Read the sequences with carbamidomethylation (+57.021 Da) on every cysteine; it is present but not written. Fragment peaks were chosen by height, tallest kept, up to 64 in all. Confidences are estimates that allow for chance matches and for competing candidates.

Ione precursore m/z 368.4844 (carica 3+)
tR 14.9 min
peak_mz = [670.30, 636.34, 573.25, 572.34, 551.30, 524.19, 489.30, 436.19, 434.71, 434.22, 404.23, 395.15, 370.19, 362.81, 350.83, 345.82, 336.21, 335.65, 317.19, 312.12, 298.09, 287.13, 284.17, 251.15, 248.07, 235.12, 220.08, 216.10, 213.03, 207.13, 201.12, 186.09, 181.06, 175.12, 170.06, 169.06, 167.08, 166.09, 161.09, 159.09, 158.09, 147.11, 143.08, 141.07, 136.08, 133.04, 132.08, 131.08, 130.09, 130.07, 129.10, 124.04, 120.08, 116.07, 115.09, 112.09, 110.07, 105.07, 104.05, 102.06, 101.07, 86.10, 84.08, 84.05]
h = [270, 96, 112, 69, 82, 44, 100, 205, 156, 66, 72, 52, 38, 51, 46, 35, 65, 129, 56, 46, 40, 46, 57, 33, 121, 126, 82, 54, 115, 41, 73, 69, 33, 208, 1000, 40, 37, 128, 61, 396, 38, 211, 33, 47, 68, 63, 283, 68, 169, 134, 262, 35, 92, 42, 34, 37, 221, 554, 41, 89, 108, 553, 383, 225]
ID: WSCPHCEK, probability 0.99
Formula: C46H66N14O14S2
Calculated monoisotopic mass: 1102.4324 Da
Error: -1.0 ppm
Bonds covered: 4 of 7
Observed mass: 1102.431 Da
Residues whose order the peaks leave open: W1-C3, C6-E7
Marked peaks:
* 84.05 = E-H2O immonium
* 84.08 = K-NH3 immonium
* 102.06 = E immonium
* 110.07 = H immonium
* 129.10 = y1-H2O
* 130.09 = y1-NH3
* 133.04 = C(cam) immonium
* 147.11 = y1
* 159.09 = W immonium
* 287.13 = y4²⁺
* 335.65 = y5²⁺
* 362.81 = prec-NH3³⁺
* 395.15 = internal CPH
* 436.19 = y3
* 524.19 = internal PHCE
* 573.25 = y4
* 670.30 = y5

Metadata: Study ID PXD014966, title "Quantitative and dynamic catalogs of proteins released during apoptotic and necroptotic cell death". Taxonomy: Homo sapiens. The digesting enzyme was trypsin. Precursors were fragmented using HCD.